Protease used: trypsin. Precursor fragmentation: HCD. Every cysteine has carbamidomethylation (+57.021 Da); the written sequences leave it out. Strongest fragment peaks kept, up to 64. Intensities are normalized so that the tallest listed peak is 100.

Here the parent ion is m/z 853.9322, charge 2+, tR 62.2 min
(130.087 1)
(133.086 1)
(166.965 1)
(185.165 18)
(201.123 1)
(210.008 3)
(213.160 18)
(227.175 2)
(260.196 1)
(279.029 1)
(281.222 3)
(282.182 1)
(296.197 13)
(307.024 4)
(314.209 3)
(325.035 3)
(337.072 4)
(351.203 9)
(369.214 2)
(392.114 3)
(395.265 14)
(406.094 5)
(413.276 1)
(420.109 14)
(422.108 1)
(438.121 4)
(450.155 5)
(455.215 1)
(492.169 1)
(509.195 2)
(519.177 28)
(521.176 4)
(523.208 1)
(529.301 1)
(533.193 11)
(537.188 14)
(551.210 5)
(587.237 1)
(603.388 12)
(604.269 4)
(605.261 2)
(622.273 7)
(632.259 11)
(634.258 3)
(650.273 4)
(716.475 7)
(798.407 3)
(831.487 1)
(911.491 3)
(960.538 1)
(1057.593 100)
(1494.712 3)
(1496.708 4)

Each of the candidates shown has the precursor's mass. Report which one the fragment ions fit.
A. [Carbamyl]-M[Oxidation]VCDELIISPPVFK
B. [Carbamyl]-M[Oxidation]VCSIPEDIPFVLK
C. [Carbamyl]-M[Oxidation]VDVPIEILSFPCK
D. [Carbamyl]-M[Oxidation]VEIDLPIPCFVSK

B

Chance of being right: 0.99
Fragment assignments: y9+ 1057.593, b4-H2O+ 519.177, internal VL-CO 185.165, internal VL 213.160, b4+ 537.188, y5+ 603.388, b5-H2O+ 632.259, a5+ 622.273, y6+ 716.475, b3+ 450.155, b5+ 650.273, y7+ 831.487, y9++ 529.301, y2+ 260.196, y1-NH3+ 130.087, internal SI 201.123, y8+ 960.538, internal IPED 455.215